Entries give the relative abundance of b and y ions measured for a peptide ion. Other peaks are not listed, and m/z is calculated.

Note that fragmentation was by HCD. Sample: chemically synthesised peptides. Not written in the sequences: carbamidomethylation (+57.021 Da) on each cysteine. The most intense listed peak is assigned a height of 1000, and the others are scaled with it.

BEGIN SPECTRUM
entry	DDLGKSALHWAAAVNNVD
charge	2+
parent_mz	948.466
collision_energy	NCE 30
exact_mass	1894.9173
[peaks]
1549.776 [97] "b15"
1435.733 [430] "b14"
1367.670 [75] "y13"
1336.664 [495] "b13"
1265.627 [419] "b12"
1209.601 [43] "y11"
1194.590 [452] "b11"
1123.553 [409] "b10"
1096.517 [194] "y10"
959.458 [43] "y9"
937.474 [688] "b9"
881.947 [333] "b17^2+"
832.413 [936] "b16^2+"
800.415 [280] "b8"
775.392 [688] "b15^2+"
773.379 [65] "y8"
718.370 [559] "b14^2+"
702.342 [118] "y7"
687.331 [183] "b7"
668.836 [1000] "b13^2+"
633.317 [936] "b12^2+"
631.305 [54] "y6"
616.294 [194] "b6"
597.799 [441] "b11^2+"
562.280 [247] "b10^2+"
560.267 [108] "y5"
529.262 [108] "b5"
469.241 [161] "b9^2+"
461.199 [237] "y4"
401.167 [183] "b4"
347.156 [118] "y3"
344.145 [269] "b3"
233.113 [204] "y2"
231.061 [237] "b2"
134.045 [21] "y1"
END SPECTRUM

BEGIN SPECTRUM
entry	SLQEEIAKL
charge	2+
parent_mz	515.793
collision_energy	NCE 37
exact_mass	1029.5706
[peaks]
830.462 [300] "y7"
702.403 [290] "y6"
700.351 [60] "b6"
587.267 [70] "b5"
573.361 [240] "y5"
444.318 [290] "y4"
331.234 [700] "y3"
329.182 [150] "b3"
260.197 [1000] "y2"
201.123 [620] "b2"
132.102 [270] "y1"
END SPECTRUM

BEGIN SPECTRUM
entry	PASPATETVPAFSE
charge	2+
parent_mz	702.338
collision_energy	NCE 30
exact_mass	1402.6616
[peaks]
1169.584 [30] "b12"
1022.515 [120] "b11"
854.425 [250] "b9"
755.357 [130] "b8"
654.309 [150] "b7"
649.319 [60] "y6"
550.251 [1000] "y5"
525.267 [90] "b6"
453.198 [30] "y4"
424.219 [90] "b5"
382.161 [200] "y3"
256.129 [170] "b3"
235.092 [560] "y2"
169.097 [350] "b2"
148.060 [400] "y1"
END SPECTRUM

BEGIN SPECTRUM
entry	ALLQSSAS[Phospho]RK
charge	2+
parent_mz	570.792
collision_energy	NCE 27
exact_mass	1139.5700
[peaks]
994.472 [40] "b9"
956.456 [200] "y8"
843.372 [170] "y7"
715.313 [510] "y6"
628.281 [180] "y5"
600.335 [60] "b6"
541.249 [60] "y4"
535.274 [70] "y9^2+"
513.303 [810] "b5"
478.732 [550] "y8^2+"
470.212 [70] "y3"
426.271 [240] "b4"
422.190 [70] "y7^2+"
303.214 [150] "y2"
298.213 [530] "b3"
185.128 [1000] "b2"
147.113 [160] "y1"
END SPECTRUM